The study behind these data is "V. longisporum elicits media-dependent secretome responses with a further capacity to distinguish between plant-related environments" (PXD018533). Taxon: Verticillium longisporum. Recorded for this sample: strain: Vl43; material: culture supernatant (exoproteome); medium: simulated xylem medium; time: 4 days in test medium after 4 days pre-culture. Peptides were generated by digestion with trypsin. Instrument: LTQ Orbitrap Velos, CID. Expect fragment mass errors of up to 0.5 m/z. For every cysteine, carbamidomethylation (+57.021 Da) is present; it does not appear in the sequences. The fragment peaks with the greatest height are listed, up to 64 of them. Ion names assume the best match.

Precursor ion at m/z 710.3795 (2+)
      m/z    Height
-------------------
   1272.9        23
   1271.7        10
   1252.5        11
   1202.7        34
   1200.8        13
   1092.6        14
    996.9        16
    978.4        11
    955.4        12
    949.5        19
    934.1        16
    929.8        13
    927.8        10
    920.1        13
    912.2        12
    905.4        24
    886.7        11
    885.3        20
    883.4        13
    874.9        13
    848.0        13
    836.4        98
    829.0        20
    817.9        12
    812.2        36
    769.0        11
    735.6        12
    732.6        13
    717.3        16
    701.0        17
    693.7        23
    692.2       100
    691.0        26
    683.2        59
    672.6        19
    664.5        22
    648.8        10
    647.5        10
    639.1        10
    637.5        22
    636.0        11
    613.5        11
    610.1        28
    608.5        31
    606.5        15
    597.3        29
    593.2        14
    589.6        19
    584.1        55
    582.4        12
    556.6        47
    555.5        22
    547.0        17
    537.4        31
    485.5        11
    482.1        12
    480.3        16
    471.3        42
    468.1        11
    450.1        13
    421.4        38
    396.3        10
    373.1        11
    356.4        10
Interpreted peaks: 471.3 (b4), 537.4 (y4), 556.6 (y9 2+), 584.1 (b5), 606.5 (y10 2+), 608.5 (y5), 812.2 (b7), 836.4 (y7), 883.4 (b8), 949.5 (y8)
Candidate: (pyro)-QPVYIDLANYIK (near certain, 98%)
PTMs: cyclisation to pyroglutamate on the N-terminus | Elemental formula: C68H102N14O19 | Calculated monoisotopic mass: 1418.7446 Da | Error: -0.1 ppm | Share of listed intensity explained: 28% | Backbone bonds with an ion: 6 of 11 | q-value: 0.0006 | Neutral mass: 1418.744 Da | Residues whose order the peaks leave open: Q1-P2, D6-L7, N9-K12